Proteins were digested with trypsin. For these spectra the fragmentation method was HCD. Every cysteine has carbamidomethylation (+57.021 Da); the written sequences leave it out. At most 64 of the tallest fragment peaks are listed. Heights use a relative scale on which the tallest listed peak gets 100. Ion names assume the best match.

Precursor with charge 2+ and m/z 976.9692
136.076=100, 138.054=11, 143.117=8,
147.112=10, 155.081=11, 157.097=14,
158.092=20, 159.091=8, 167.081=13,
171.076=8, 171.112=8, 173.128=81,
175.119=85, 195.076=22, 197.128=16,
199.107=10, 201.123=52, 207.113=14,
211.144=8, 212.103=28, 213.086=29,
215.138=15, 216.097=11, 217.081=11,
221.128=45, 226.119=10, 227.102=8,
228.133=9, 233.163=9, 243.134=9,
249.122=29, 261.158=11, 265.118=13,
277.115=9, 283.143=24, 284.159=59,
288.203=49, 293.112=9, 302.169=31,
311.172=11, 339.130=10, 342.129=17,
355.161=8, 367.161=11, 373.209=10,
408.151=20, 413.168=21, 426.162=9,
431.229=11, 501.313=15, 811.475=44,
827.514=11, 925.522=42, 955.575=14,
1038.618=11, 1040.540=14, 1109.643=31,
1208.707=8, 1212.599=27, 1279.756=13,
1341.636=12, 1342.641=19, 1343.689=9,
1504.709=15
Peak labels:
136.08,imm Y
158.09,y1-NH3
173.13,a2
175.12,y1
197.13,IT-H2O internal
201.12,b2
212.10,NP internal
215.14,IT internal
221.13,TF-CO internal
249.12,TF internal
265.12,YE-CO internal
284.16,b3-H2O
288.20,y2
293.11,YE internal
302.17,b3
311.17,PNV internal
431.23,b4-H2O
501.31,y4
811.48,y7
925.52,y8
1040.54,y9
1212.60,y11
1341.64,y12
1342.64,y12+i
1504.71,y13
Candidate sequences: {"SITFYEGDDNPNVNVLR": 0.99}
Calculated mass: 1951.9276 Da
Share of listed intensity explained: 63%
Backbone bonds with an ion: 11 of 16
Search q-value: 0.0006
Precursor neutral mass: 1951.924 Da
Residues the ladder does not order: S1-I2, G7-D8, P11-V13, N14-V15